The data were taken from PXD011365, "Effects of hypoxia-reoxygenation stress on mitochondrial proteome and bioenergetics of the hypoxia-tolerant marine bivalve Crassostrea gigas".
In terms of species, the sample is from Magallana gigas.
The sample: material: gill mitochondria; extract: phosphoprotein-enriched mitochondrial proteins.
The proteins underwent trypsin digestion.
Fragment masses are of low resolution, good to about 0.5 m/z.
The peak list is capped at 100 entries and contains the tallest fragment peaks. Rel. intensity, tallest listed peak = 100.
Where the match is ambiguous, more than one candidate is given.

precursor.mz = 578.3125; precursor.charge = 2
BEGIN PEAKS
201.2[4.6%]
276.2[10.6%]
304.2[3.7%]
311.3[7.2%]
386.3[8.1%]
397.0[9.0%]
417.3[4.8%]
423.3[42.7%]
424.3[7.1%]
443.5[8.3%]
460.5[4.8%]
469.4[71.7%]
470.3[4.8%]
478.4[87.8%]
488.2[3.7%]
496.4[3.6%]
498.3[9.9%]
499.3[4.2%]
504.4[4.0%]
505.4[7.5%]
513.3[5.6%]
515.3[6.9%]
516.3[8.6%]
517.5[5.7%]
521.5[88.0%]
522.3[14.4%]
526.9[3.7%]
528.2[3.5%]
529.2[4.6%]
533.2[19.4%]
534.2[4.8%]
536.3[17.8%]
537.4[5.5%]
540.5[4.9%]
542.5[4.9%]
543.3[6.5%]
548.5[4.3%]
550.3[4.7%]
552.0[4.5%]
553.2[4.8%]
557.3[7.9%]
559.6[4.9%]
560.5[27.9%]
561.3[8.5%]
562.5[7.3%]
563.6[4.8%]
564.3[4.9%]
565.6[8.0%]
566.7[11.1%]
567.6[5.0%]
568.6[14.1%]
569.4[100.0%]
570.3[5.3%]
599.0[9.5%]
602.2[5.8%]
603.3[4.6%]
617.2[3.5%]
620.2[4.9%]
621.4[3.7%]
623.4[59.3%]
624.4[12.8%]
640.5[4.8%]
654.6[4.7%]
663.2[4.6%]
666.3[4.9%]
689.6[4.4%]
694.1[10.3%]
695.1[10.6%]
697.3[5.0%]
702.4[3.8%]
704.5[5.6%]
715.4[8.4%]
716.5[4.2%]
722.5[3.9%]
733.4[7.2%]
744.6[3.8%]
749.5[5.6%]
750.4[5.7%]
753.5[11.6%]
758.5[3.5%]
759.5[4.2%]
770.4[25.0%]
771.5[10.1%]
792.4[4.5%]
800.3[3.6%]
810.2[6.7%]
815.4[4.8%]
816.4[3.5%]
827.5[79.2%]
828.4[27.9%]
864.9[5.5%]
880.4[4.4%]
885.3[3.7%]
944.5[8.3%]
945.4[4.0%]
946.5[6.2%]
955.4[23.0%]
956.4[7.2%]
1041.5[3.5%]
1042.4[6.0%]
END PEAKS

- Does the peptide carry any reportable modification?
  The answer is no.

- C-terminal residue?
  That is arginine (R).

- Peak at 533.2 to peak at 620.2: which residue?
  The gap equals 87.0 and corresponds to serine (S), which has a residue mass of 87.0.

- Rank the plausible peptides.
  1. LSQGFSIFTR, 0.99

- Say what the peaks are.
  b2 201.2
y2 276.2
b3-H2O 311.3
y3 423.3
y3 13C 424.3
y8-H2O²⁺ 469.4
y8²⁺ 478.4
b5-H2O 515.3
b5-NH3 516.3
b5 533.2
b5 13C 534.2
y4 536.3
y4 13C 537.4
precursor-H2O²⁺ 569.4
b6-H2O 602.2
b6 620.2
y5 623.4
y5 13C 624.4
b7-H2O 715.4
b7 733.4
y6 770.4
y6 13C 771.5
y7 827.5
y7 13C 828.4
y8 955.4
y8 13C 956.4

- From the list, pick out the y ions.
  y2, y3, y4, y5, y6, y7 and y8.

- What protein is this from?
  Proteasome subunit beta (A0A8W8L850), residues 46 to 55 (shared; other genes: 3).